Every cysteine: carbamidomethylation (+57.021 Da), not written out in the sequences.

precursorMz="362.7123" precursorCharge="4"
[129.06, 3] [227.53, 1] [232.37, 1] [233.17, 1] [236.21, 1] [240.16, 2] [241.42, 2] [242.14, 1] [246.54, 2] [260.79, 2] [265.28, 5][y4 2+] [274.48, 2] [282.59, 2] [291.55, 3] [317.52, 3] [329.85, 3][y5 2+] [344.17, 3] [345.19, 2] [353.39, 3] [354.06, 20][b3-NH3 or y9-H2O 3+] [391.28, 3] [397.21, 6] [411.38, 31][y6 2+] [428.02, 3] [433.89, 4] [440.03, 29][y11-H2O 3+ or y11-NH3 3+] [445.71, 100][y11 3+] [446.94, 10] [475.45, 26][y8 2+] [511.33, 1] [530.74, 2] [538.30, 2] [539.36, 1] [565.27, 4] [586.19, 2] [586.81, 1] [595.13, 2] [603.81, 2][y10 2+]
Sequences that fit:
1) LKEQGAYEIIKR 99%
PTMs: none
Precursor mass error: +0.4 ppm
Intensity explained: 74%
Measured neutral mass: 1446.820 Da
Residues the ladder does not order: E3-Q4, G5-A6, I9-R12

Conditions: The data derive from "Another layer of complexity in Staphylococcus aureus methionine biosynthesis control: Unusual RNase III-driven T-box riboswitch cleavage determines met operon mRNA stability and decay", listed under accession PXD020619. Source species: Staphylococcus aureus subsp. aureus str. Newman. Experimental condition: strain: Newman; material: cells; medium: chemically defined medium without methionine; treatment: methionine addition after methionine deprivation; dose: 10 mM methionine. The digestion used trypsin. Fragment tolerance: 0.5 m/z.